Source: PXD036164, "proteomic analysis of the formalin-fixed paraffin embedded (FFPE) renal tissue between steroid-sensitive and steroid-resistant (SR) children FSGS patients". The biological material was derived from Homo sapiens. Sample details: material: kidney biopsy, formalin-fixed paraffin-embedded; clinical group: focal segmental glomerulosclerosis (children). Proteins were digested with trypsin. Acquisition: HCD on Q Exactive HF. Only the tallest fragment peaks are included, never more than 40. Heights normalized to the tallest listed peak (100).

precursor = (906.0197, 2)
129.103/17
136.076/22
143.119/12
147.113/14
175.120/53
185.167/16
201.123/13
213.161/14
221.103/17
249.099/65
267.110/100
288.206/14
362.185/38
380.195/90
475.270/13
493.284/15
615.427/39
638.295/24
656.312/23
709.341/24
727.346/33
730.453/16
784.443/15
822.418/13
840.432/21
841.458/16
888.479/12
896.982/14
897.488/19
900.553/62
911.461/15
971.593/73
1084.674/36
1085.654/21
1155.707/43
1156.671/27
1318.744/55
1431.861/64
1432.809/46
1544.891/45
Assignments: y(1) +R (175.120), y(2) +I (288.206), y(5) +TLL (615.427), y(6) +D (730.453), y(8) +GI (900.553), y(9) +A (971.593), y(10) +L (1084.674), y(11) +A (1155.707), y(12) +M(diox) (1318.744), y(14) +LL (1544.891), b(2) +EH (267.110), b(3) +L (380.195), b(4) +L (493.284), b(5) +M(diox) (656.312), b(6) +A (727.346), b(7) +L (840.432), b(8) +A (911.461), b(2)-18 (249.099), b(3)-18 (362.185), b(4)-18 (475.270), b(5)-18 (638.295), b(6)-18 (709.341), b(7)-18 (822.418), p-17^2+ (897.488)
Candidate sequences:
- EHLLM(diox)ALAGIDTLLIR (confidence 90%)
Modified residues: dioxidation on M5 | Molecular formula: C80H139N21O24S | Theoretical neutral mass: 1810.0023 Da | Error: +12.5 ppm | Cleavages seen: 11 of 15 | Taxon: Homo sapiens